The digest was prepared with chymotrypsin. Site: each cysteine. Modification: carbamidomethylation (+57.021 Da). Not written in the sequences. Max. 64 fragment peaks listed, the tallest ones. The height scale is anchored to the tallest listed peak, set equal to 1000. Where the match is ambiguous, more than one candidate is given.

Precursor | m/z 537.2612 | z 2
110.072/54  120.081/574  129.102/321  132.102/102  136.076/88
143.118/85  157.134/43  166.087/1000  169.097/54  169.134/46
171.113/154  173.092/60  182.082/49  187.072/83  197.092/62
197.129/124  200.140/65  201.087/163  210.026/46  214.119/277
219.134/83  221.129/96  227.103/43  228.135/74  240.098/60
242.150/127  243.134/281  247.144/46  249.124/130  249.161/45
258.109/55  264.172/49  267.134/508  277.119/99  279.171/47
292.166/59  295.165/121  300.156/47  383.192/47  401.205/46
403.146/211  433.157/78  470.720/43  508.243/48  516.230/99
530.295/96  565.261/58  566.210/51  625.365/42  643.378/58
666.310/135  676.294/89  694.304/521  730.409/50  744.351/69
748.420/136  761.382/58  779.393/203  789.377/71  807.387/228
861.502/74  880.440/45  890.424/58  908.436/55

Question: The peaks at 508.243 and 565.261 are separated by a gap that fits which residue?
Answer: Gap 57.018: glycine (G), residue mass 57.021.

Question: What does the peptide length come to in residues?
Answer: 9 residues.

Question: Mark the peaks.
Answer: 166.09 y1 +F, 267.13 y2 +T, 292.17 b2 +KY, 508.24 b4 +SE, 565.26 b5 +G, 694.30 b6 +E, 807.39 b7 +I, 908.44 b8 +T, 249.12 y2-18, 676.29 b6-18, 789.38 b7-18, 890.42 b8-18, 264.17 a2, 666.31 a6, 779.39 a7, 880.44 a8, 187.07 internal EG, 243.13 internal EI, 300.16 internal GEI, 401.21 internal GEIT, 403.15 internal SEGE, 120.08 immonium F, 136.08 immonium Y

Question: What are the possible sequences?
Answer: KYSEGEITF (near certain)

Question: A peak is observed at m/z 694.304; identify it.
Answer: m/z 694.304 = b6; the first 6 residues (KYSEGE), charge 1+.

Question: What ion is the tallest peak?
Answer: At m/z 166.087 the ion is y1, which denotes the last residue (F), charge 1+.